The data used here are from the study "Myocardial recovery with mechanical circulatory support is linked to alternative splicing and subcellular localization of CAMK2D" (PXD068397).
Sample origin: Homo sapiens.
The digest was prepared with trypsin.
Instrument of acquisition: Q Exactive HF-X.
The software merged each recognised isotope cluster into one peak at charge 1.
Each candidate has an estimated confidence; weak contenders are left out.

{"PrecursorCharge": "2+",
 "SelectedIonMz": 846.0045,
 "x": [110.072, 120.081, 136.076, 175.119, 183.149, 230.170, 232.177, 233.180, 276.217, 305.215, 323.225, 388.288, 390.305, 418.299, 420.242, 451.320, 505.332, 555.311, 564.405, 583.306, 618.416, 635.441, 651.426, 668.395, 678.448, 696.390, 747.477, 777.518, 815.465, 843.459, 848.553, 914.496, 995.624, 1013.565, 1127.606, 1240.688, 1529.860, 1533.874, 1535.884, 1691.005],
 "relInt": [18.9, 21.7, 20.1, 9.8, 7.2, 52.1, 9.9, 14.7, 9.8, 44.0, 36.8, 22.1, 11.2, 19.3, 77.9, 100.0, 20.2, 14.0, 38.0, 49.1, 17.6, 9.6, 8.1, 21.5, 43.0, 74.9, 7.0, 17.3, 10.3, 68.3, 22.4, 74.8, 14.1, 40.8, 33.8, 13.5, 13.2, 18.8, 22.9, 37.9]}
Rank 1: (+304.21)-DYLFAVNIK(+304.21) [high]
Mods: a TMTpro tag on the N-terminus and a TMTpro tag on K9
Theoretical neutral mass: 1689.9951 Da
Share of listed intensity explained: 72%
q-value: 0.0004
Taxon: Homo sapiens
Order taken from the database: none
Peak labels:
| m/z | ion |
|---|---|
| 451.320 | y1 |
| 420.242 | b1 |
| 696.390 | b3 |
| 914.496 | b5 |
| 843.459 | b4 |
| 583.306 | b2 |
| 305.215 | intact tag |
| 678.448 | y3 |
| 1013.565 | b6 |
| 564.405 | y2 |
| 1691.005 | parent |
| 1127.606 | b7 |
| 848.553 | y5 |
| 120.081 | immonium F |
| 668.395 | a3 |
| 136.076 | immonium Y |
| 777.518 | y4 |
| 995.624 | y6 |
| 555.311 | a2 |
| 1240.688 | b8 |
| 815.465 | a4 |